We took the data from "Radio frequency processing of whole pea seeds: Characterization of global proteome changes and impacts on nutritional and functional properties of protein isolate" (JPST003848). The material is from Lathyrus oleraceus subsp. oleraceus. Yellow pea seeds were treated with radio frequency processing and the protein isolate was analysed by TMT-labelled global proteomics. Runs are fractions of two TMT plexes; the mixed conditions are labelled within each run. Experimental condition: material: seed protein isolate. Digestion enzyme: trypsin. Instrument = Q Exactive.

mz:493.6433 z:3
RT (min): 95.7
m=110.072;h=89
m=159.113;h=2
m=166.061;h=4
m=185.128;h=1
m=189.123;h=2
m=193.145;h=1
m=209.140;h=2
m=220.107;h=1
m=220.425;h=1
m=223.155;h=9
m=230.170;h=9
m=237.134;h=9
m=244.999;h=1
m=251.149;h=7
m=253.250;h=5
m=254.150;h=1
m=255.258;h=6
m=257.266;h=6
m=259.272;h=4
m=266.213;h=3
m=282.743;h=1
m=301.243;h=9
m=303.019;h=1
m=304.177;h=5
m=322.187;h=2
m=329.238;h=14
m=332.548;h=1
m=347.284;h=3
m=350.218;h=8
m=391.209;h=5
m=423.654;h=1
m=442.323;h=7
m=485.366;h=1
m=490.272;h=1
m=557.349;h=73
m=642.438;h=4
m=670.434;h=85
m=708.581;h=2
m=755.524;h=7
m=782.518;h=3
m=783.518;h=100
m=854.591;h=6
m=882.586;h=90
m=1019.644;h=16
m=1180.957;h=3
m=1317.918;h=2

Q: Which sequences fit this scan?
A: (+229.16)-VIDLIVHIASVA
Probability: 99%
Other contenders: none close

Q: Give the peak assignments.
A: 189.12 is y2, 329.24 is b1, 442.32 is b2, 557.35 is b3, 670.43 is b4, 783.52 is b5, 882.59 is b6, 1019.64 is b7, 301.24 is a1, 642.44 is a4, 755.52 is a5, 854.59 is a6, 185.13 is internal IA, 209.14 is internal VH-CO, 223.16 is internal HI-CO, 237.13 is internal VH, 251.15 is internal HI, 322.19 is internal HIA, 350.22 is internal IVH, 110.07 is imm. H, 230.17 is intact tag

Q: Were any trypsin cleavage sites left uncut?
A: The peptide contains none.

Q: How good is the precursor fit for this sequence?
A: The theoretical m/z is 493.6430, which gives an error of +0.7 ppm.

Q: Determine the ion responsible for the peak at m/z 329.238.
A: At m/z 329.238 the ion is b1, which denotes the first residue (V), charge 1+.

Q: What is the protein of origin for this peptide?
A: Glyceraldehyde-3-phosphate dehydrogenase (KIW84_052836, A0A9D4WR48, Pisum sativum), residues 329 to 340.